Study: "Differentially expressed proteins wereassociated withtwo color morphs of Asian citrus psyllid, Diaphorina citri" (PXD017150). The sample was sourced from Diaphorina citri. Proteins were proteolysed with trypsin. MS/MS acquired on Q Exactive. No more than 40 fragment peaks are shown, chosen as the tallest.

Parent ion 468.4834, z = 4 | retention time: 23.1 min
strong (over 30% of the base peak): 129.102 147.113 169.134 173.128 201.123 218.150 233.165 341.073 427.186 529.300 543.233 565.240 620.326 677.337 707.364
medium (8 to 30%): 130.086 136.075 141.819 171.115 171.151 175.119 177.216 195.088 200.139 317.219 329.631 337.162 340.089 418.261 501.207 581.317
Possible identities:
1. AAGHYESHFEPVQTVAK - very likely
Modifications: none; Explained intensity: 61%; Bond coverage: 7 of 16; Protein match: protein disulfide-isomerase (LOC103513227, A0A3Q0J1D0); Residues: 263-279; Taxon: Diaphorina citri
What each peak is: 129.102 y1-H2O, 565.240 b10^2, 218.150 y2, 201.123 y2-NH3, 677.337 y12-H2O^2, 529.300 y5-NH3, 147.113 y1, 427.186 b8^2, 200.139 y2-H2O, 501.207 internal ESHF, 337.162 b4, 130.086 y1-NH3, 317.219 y3, 418.261 y4, 195.088 internal GH, 136.075 Imm-Y, 171.115 internal VA